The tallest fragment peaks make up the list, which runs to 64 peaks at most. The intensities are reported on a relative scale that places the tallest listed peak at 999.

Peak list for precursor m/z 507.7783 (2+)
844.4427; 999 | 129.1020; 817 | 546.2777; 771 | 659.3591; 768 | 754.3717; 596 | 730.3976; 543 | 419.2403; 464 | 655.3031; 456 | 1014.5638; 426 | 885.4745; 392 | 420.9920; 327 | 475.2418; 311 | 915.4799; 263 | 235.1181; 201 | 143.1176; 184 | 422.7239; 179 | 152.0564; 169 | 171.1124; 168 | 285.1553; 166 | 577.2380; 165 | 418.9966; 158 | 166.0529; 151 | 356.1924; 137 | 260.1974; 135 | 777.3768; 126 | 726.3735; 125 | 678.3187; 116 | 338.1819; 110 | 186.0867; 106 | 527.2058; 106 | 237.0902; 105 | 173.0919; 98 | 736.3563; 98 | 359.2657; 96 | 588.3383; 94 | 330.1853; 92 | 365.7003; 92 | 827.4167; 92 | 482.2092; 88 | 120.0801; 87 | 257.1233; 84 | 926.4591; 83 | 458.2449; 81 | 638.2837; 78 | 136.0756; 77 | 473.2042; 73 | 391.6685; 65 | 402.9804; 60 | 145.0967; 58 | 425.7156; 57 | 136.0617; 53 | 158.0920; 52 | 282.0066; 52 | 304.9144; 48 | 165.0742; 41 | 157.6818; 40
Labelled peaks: 338.1819: y2, 475.2418: y3, 546.2777: y4, 659.3591: y5, 330.1853: y5²⁺, 730.3976: y6, 365.7003: y6²⁺, 844.4427: y7, 422.7239: y7²⁺, 915.4799: y8, 458.2449: y8²⁺, 171.1124: b2, 285.1553: b3, 356.1924: b4, 827.4167: y7-NH3, 143.1176: a2, 158.0920: AN-CO internal, 186.0867: AN internal, 257.1233: ANA internal, 136.0756: imm. Y
ID: VANALAHRY (prob. 99%)
Mods: none; Formula: C45H71N15O12; Theoretical neutral mass: 1013.5407 Da; Precursor neutral mass: 1013.542 Da
Probably co-isolated: KPAENDVKL/2 at m/z 507.29, with 260.1974: y2, 359.2657: y3, 588.3383: y5, 655.3031: b6, 754.3717: b7

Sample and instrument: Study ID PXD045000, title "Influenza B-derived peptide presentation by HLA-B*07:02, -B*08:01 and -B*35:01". Organism of origin: Homo sapiens. Sample conditions: strain: C1R.B*35:01; material: B-lymphoblastoid cells; genotype: transfected with HLA-B*35:01; treatment: uninfected; extract: HLA class I peptides immunopurified with W6/32 antibody; fraction: pool 1. No protease was added before measurement. MS used: Q Exactive.